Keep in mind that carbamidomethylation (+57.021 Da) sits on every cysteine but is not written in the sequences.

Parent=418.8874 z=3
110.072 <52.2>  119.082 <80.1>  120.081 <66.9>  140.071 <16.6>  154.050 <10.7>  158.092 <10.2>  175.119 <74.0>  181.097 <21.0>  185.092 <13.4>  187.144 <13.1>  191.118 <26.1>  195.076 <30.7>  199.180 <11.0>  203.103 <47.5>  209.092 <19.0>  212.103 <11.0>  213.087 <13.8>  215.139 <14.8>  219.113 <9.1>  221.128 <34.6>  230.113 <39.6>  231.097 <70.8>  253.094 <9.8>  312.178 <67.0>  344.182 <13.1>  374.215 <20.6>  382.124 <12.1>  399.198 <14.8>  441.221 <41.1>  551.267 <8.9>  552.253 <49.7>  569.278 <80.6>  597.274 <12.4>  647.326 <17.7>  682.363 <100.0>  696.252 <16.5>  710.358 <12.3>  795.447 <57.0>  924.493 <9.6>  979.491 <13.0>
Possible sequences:
- TQTEILQEHR [secure, 99%]
PTMs: none | Chemical formula: C52H87N17O19 | Theoretical neutral mass: 1253.6364 Da | Intensity explained: 60% | Backbone bonds with an ion: 8 of 9 | Measured neutral mass: 1253.640 Da | Order taken from the database: T1-Q2
Assigned peaks: y5 (682.363) | y4 (569.278) | y1 (175.119) | int. TE (231.097) | y2 (312.178) | y6 (795.447) | imm(H) (110.072) | y4-NH3 (552.253) | int. TE-CO (203.103) | y3 (441.221) | b2 (230.113) | b2-NH3 (213.087) | int. TEI (344.182) | b2-H2O (212.103) | y1-NH3 (158.092) | y7 (924.493) | y4-H2O (551.267)

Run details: Species listed for the study: Spodoptera frugiperda and Trichoplusia ni. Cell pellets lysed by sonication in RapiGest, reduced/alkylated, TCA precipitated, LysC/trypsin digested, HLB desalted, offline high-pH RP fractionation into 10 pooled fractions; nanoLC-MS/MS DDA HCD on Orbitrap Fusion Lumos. Sample details: strain: Sf21; material: cells; extract: tryptic peptides, high pH reversed-phase prefractionated; method: MaxQuant Andromeda peak list, HCD FTMS. Proteins were digested with trypsin. Fragment m/z values are singly charged equivalents where a charge could be assigned, and as recorded otherwise.